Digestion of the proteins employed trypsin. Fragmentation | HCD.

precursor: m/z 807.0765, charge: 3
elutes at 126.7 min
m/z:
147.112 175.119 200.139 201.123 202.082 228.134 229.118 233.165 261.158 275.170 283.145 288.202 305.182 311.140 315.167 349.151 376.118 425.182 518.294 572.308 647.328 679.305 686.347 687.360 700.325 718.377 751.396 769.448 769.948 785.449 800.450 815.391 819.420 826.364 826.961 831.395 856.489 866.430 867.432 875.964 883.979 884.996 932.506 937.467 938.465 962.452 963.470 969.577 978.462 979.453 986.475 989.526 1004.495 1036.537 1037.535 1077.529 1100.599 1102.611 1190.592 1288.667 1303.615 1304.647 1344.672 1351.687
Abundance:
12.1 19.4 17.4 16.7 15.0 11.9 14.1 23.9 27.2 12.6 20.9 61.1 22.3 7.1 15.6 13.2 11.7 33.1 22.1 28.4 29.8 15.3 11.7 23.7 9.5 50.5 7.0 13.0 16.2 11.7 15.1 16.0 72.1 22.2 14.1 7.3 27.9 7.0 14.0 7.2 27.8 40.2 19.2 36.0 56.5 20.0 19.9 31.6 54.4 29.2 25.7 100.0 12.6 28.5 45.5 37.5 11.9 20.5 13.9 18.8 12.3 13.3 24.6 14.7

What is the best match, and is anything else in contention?
1. ILRESSVALMEDLFENPDVNK, probability 0.99

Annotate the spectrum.
147.112,y1
261.158,y2
572.308,y5
686.347,y6
785.449,b7
815.391,y7
856.489,b8
867.432,b15^2
962.452,y8
969.577,b9
1100.599,b10
1190.592,y10
1344.672,b12
Likely also present: LFSNLVADAYLEGAK [z=2] - y3 275.170, y7 751.396, y8 866.430, y9 937.467, y10 1036.537